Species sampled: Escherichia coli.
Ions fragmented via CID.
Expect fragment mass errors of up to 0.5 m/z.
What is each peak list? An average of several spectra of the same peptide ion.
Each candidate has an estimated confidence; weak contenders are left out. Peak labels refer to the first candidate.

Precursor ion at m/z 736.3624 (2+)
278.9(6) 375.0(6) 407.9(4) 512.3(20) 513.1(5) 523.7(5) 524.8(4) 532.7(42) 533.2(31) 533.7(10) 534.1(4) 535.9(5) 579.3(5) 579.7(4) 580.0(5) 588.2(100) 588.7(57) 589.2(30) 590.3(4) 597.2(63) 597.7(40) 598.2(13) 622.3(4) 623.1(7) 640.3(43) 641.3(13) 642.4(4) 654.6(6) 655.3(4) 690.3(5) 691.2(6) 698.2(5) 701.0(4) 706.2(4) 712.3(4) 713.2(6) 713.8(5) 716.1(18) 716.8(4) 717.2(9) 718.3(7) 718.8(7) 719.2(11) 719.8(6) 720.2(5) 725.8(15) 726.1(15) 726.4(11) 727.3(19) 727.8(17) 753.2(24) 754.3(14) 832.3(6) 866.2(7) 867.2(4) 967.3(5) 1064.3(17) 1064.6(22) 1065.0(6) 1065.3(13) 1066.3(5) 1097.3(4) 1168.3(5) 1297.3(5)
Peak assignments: y3+ +AER 375.0 | y4+ +H 512.3 | y5+ +Q 640.3 | y6+ +I 753.2 | y9+ +PTL 1064.6 | y9++ 532.7 | y10++ +E 597.2 | b2+ +YD 278.9 | b3+ +E 407.9 | b6+ +PTL 719.2 | b7+ +I 832.3 | b9+ +QH 1097.3 | y5-H2O+ 622.3 | b5-H2O+ 588.2 | p-H2O++ 727.3 | y5+ M+1 641.3 | y6+ M+1 754.3
Leading candidate: YDEPTLIQHAER
Confidence: 0.99
PTMs: none | Elemental formula: C64H98N18O22 | Theoretical neutral mass: 1470.7103 Da | Share of listed intensity explained: 46% | Protein match: Enterobactin synthase component F (entF, P11454) | Position in protein: 401-412 | Order not shown by the fragments: Y1-D2, P4-L6, A10-R12